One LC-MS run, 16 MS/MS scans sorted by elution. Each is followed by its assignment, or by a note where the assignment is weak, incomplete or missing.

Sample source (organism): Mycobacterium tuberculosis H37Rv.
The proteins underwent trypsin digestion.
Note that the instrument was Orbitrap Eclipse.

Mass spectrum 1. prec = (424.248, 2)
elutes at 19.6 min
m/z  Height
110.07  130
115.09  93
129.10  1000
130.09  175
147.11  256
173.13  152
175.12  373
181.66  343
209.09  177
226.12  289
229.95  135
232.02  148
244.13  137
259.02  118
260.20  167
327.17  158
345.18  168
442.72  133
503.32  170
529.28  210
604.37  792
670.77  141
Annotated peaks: 129.10 -> y1-H2O | 604.37 -> y6 | 226.12 -> b2-H2O | 147.11 -> y1 | 130.09 -> y1-NH3 | 503.32 -> y5 | 345.18 -> b3 | 260.20 -> y2 | 327.17 -> b3-H2O | 244.13 -> b2
Sequences that fit:
  DKTATALK (secure)
Chemical formula: C36H66N10O13 | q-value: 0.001 | Taxon: Mycobacterium tuberculosis | Measured neutral mass: 846.481 Da

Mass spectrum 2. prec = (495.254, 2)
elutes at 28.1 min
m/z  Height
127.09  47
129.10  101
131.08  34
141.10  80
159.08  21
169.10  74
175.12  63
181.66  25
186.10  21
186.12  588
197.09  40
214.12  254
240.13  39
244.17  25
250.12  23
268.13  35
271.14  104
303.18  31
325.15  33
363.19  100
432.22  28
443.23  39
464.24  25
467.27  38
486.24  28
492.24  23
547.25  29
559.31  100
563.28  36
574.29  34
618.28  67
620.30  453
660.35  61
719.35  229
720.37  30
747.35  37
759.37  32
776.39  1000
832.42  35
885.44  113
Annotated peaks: 776.39 -> y8 | 186.12 -> a2 | 620.30 -> y6 | 214.12 -> b2 | 271.14 -> b3 | 175.12 -> y1 | 197.09 -> b2-NH3 | 563.28 -> y5 | 759.37 -> y8-NH3 | 492.24 -> y4
Sequences that fit:
  NVGVGAESTR (secure)
Chemical formula: C39H68N14O16 | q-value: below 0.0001 | Taxon: Mycobacterium tuberculosis | Measured neutral mass: 988.493 Da
Likely co-fragmented peptide: SALTADEQR/2 at m/z 495.75, with 159.08 -> b2 | 303.18 -> y2 | 432.22 -> y3 | 547.25 -> y4 | 618.28 -> y5 | 832.42 -> y7

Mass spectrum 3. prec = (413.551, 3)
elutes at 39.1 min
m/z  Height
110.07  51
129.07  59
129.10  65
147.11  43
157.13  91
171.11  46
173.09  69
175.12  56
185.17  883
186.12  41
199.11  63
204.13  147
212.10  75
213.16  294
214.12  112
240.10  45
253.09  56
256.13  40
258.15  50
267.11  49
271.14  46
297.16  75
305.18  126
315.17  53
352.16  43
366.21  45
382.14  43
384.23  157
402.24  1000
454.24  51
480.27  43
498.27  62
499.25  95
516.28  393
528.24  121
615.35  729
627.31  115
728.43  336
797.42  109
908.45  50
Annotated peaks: 528.24 -> y4 | 627.31 -> y5 | 797.42 -> y7 | 499.25 -> b5 | 157.13 -> a2 | 129.10 -> y1-H2O | 454.24 -> y8-H2O^2 | 110.07 -> imm. H | 258.15 -> y2-H2O | 908.45 -> y8-NH3 | 147.11 -> y1
Sequences that fit:
  LAEQGLVDHEK (probable)
Chemical formula: C53H87N15O19 | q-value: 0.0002 | Taxon: Mycobacterium tuberculosis | Measured neutral mass: 1237.631 Da
Likely co-fragmented peptide: VLVNPTGK/2 at m/z 414.25, with 204.13 -> y2 | 213.16 -> b2 | 305.18 -> y3 | 402.24 -> y4 | 516.28 -> y5 | 615.35 -> y6 | 728.43 -> y7

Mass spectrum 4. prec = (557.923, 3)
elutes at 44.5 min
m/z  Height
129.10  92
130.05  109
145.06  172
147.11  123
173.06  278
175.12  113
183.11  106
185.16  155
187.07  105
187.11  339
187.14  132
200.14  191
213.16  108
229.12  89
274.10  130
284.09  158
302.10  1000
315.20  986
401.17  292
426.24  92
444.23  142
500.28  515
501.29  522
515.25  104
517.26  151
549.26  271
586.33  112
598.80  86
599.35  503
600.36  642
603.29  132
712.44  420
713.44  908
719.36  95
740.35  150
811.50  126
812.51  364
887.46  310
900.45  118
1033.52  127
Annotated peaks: 187.11 -> a2 | 549.26 -> y10^2 | 517.26 -> y10-CH4SO^2 | 740.35 -> y7 | 603.29 -> y6 | 1033.52 -> y10-CH4SO | 175.12 -> y1 | 598.80 -> y11^2
Sequences that fit:
  DVTC[+57.0215]VPLM[+15.9949]HGGGQER (probable)
Chemical formula: C67H110N22O24S2 | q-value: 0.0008 | Taxon: Mycobacterium tuberculosis | Measured neutral mass: 1670.747 Da

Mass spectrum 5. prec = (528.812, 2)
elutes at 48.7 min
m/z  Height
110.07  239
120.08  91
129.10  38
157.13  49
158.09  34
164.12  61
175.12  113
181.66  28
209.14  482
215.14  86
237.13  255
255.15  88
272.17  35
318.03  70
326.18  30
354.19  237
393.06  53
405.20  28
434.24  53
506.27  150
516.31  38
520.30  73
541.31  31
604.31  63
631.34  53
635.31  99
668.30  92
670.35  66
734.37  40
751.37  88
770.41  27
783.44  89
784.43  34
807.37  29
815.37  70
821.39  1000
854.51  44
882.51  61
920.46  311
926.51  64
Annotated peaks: 175.12 -> y1 | 783.44 -> b7 | 520.30 -> parent-NH3^2 | 670.35 -> b6 | 926.51 -> y8-NH3 | 882.51 -> b8 | 631.34 -> y5 | 854.51 -> a8 | 516.31 -> y4 | 158.09 -> y1-NH3 | 541.31 -> b5 | 770.41 -> y6-NH3
Sequences that fit:
  LGVRDEIVR (probable)
Chemical formula: C45H81N15O14 | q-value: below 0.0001 | Taxon: Mycobacterium tuberculosis | Measured neutral mass: 1055.609 Da
Likely co-fragmented peptide: HVWEYAPR/2 at m/z 529.26, with 237.13 -> b2 | 272.17 -> y2 | 506.27 -> y4 | 635.31 -> y5 | 821.39 -> y6 | 920.46 -> y7

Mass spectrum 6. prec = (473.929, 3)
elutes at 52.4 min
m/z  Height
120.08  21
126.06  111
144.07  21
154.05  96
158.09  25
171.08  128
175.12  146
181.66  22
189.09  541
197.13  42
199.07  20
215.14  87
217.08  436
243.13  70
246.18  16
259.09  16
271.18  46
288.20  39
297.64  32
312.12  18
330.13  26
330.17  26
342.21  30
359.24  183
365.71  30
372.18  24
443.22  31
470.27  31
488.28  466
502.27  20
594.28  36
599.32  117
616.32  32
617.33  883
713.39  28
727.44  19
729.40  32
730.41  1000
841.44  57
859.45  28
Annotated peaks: 594.28 -> b5 | 297.64 -> b5^2 | 727.44 -> y7 | 246.18 -> y2
Sequences that fit:
  NRHADVPIVGDVK (probable)
Chemical formula: C61H102N20O19 | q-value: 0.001 | Taxon: Mycobacterium tuberculosis | Measured neutral mass: 1418.765 Da
Likely co-fragmented peptide: SEIEEALR/2 at m/z 473.75, with 175.12 -> y1 | 217.08 -> b2 | 288.20 -> y2 | 330.17 -> b3 | 359.24 -> y3 | 488.28 -> y4 | 617.33 -> y5 | 730.41 -> y6 | 859.45 -> y7

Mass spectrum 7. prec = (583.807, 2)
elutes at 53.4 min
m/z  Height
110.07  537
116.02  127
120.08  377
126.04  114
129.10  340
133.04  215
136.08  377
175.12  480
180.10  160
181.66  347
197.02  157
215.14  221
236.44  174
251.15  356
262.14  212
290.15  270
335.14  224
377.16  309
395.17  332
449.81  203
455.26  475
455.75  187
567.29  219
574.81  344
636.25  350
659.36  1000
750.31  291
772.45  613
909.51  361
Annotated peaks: 659.36 -> y5 | 772.45 -> y6 | 110.07 -> imm. H | 175.12 -> y1 | 455.26 -> y7^2 | 909.51 -> y7 | 251.15 -> internal HL | 395.17 -> b3 | 377.16 -> b3-H2O | 290.15 -> b5^2
Sequences that fit:
  EQHLAQVWR (secure)
Chemical formula: C52H79N17O14 | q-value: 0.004 | Taxon: Mycobacterium tuberculosis | Measured neutral mass: 1165.599 Da

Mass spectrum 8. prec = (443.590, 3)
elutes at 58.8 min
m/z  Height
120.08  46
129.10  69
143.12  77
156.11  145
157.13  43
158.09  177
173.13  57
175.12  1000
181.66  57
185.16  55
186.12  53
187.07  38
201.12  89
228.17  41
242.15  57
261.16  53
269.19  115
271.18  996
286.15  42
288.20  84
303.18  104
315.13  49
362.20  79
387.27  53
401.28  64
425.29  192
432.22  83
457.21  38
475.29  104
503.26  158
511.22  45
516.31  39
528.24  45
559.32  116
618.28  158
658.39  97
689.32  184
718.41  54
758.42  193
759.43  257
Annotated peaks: 475.29 -> y4 | 362.20 -> y3 | 143.12 -> a2 | 129.10 -> y1-H2O | 718.41 -> y7 | 261.16 -> y2
Sequences that fit:
  AVLQAQGSVLTNK (probable)
Chemical formula: C57H101N17O19 | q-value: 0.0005 | Taxon: Mycobacterium tuberculosis | Measured neutral mass: 1327.748 Da
Likely co-fragmented peptide: NVQDAIADAEQR/3 at m/z 443.88, with 175.12 -> y1 | 303.18 -> y2 | 432.22 -> y3 | 457.21 -> b4 | 503.26 -> y4 | 528.24 -> b5 | 618.28 -> y5 | 689.32 -> y6

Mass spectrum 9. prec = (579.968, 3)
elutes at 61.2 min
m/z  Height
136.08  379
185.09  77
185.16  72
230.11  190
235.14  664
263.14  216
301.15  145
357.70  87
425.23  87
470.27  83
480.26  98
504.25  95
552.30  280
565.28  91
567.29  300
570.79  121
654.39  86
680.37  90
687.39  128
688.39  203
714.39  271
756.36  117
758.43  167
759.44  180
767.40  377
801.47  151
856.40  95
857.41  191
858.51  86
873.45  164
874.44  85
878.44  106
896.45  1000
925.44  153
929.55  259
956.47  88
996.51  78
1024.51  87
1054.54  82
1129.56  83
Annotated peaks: 714.39 -> y7 | 925.44 -> b9 | 504.25 -> y5 | 357.70 -> y7^2 | 1024.51 -> b10 | 996.51 -> a10
Sequences that fit:
  PRVDDDAVGVPLTGNGR (uncertain)
Measured neutral mass: 1736.882 Da

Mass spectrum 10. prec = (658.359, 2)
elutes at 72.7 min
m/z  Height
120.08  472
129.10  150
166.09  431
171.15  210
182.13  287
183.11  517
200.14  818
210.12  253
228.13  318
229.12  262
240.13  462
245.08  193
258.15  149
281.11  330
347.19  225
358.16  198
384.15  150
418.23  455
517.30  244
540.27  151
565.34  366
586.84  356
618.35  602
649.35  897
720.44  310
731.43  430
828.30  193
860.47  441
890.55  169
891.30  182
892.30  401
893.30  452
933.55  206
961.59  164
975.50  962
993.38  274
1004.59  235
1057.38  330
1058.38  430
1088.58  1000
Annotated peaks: 1088.58 -> y10 | 975.50 -> y9 | 649.35 -> parent-H2O^2 | 200.14 -> a2 | 618.35 -> y6 | 418.23 -> y4 | 860.47 -> y8 | 731.43 -> y7 | 228.13 -> b2 | 229.12 -> internal ID | 210.12 -> b2-H2O | 517.30 -> y5 | 347.19 -> y3 | 358.16 -> internal IDE | 245.08 -> internal DE | 129.10 -> y1-H2O | 258.15 -> y2-H2O
Sequences that fit:
  QVIDELTVAAEK (secure)
Chemical formula: C57H98N14O21 | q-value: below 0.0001 | Taxon: Mycobacterium tuberculosis | Measured neutral mass: 1314.703 Da

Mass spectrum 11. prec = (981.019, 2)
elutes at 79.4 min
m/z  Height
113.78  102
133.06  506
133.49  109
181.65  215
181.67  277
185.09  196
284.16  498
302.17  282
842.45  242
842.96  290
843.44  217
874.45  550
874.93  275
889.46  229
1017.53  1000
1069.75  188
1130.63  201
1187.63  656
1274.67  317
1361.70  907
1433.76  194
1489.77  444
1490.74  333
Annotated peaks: 1017.53 -> y11 | 1361.70 -> y15 | 1187.63 -> y13 | 284.16 -> b3-H2O | 1489.77 -> y17 | 1274.67 -> y14 | 302.17 -> b3 | 889.46 -> y9 | 1130.63 -> y12 | 185.09 -> b2-H2O
Sequences that fit:
  TTVVAGASSGIGAATATELAGR (probable)
Chemical formula: C81H141N25O31 | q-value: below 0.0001 | Taxon: Mycobacterium tuberculosis | Measured neutral mass: 1960.023 Da

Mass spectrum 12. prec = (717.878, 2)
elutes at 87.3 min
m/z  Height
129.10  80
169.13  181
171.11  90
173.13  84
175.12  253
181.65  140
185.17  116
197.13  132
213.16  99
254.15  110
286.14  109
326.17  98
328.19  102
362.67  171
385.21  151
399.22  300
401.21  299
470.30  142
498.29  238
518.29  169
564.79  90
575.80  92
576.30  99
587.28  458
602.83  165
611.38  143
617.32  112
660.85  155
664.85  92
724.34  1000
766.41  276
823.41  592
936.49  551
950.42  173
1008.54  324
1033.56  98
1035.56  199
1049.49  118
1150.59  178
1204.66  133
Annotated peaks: 1008.54 -> y9 | 766.41 -> y7 | 518.29 -> y5 | 602.83 -> y11^2 | 1204.66 -> y11 | 129.10 -> y1-H2O
Sequences that fit:
  ETPVELTFGQVSK (probable)
Chemical formula: C64H103N15O22 | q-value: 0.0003 | Taxon: Mycobacterium tuberculosis | Measured neutral mass: 1433.741 Da
Likely co-fragmented peptide: LGLDVLVHGEPER/2 at m/z 717.39, with 171.11 -> b2 | 175.12 -> y1 | 399.22 -> b4 | 401.21 -> y3 | 498.29 -> b5 | 587.28 -> y5 | 611.38 -> b6 | 724.34 -> y6 | 823.41 -> y7 | 936.49 -> y8 | 1033.56 -> b10 | 1035.56 -> y9 | 1150.59 -> y10

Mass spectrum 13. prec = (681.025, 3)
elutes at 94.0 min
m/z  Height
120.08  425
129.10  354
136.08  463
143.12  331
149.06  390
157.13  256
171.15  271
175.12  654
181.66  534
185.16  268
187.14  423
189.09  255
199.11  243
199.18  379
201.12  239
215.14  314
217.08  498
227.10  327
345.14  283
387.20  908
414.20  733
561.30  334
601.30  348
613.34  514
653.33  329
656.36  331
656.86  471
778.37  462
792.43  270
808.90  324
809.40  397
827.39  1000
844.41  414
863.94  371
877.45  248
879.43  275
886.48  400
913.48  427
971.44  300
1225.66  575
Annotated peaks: 1225.66 -> y11 | 613.34 -> y11^2 | 217.08 -> b2 | 656.86 -> y12^2 | 886.48 -> y8 | 129.10 -> y1-H2O | 345.14 -> b4 | 792.43 -> y15^2 | 189.09 -> a2
Sequences that fit:
  SEAGIGLTSPELATLM[+15.9949]AHVK (probable)
Chemical formula: C88H149N23O30S | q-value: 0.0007 | Taxon: Mycobacterium tuberculosis | Measured neutral mass: 2040.053 Da

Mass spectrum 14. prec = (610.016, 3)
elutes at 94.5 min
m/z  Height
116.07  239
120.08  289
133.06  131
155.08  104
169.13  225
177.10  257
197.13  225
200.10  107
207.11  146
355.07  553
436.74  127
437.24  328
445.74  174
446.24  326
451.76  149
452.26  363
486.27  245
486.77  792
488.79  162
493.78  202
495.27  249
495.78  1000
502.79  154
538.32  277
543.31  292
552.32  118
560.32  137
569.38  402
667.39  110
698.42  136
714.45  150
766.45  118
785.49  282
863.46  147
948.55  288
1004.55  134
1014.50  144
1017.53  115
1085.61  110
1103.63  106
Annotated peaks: 569.38 -> y5 | 948.55 -> y9-NH3 | 863.46 -> b8 | 698.42 -> y6 | 1017.53 -> b10
Sequences that fit:
  HPVTLVTDPGLEPIIAR (probable)
Chemical formula: C83H138N22O24 | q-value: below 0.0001 | Taxon: Mycobacterium tuberculosis | Measured neutral mass: 1827.026 Da

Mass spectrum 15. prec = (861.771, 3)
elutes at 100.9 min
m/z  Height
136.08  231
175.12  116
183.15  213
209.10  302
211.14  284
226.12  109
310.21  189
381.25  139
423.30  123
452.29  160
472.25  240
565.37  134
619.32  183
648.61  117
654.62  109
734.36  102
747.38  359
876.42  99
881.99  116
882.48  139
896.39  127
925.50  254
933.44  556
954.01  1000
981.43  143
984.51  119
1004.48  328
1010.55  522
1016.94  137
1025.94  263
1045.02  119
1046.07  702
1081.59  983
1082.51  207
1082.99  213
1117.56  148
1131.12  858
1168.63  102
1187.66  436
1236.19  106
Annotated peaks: 1045.02 -> y19^2 | 984.51 -> y8 | 175.12 -> y1 | 226.12 -> b3 | 734.36 -> y6 | 1168.63 -> y10
Sequences that fit:
  GPAVAVDTAC[+57.0215]SSSLVAIHLAC[+57.0215]QSLR (probable)
Chemical formula: C108H183N33O36S2 | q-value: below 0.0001 | Taxon: Mycobacterium tuberculosis | Measured neutral mass: 2582.291 Da
Likely co-fragmented peptide: AHPDAELFVHPEC[+57.0215]GC[+57.0215]ATSALYLAGEGAFPAER/4 at m/z 861.65, with 209.10 -> b2 | 472.25 -> y4 | 619.32 -> y5 | 747.38 -> y7 | 876.42 -> y8 | 933.44 -> y9 | 1004.48 -> y10 | 1117.56 -> y11

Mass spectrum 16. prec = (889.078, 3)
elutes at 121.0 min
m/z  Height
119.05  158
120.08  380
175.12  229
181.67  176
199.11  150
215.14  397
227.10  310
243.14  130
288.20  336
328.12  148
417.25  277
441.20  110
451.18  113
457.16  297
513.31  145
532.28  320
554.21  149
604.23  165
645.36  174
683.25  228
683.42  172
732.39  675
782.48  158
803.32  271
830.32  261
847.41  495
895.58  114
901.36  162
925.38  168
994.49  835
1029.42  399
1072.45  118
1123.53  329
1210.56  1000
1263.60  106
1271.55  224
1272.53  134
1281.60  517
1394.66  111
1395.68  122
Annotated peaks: 1210.56 -> y10 | 994.49 -> y8 | 732.39 -> y6 | 1281.60 -> y11 | 847.41 -> y7 | 215.14 -> a2 | 120.08 -> imm. F | 288.20 -> y2 | 1123.53 -> y9 | 532.28 -> y4 | 227.10 -> internal PE | 457.16 -> internal EPDD | 417.25 -> y3 | 175.12 -> y1 | 683.25 -> internal PEPDDE | 1271.55 -> b11 | 645.36 -> y5 | 925.38 -> b8 | 604.23 -> internal PDDEF | 199.11 -> internal PE-CO | 554.21 -> internal PEPDD | 328.12 -> internal PDD | 243.14 -> b2 | 1072.45 -> b9
Sequences that fit:
  ELPEPDDEFAQLASEFDSIDELR (secure)
Chemical formula: C116H173N27O45 | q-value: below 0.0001 | Taxon: Mycobacterium tuberculosis | Measured neutral mass: 2664.212 Da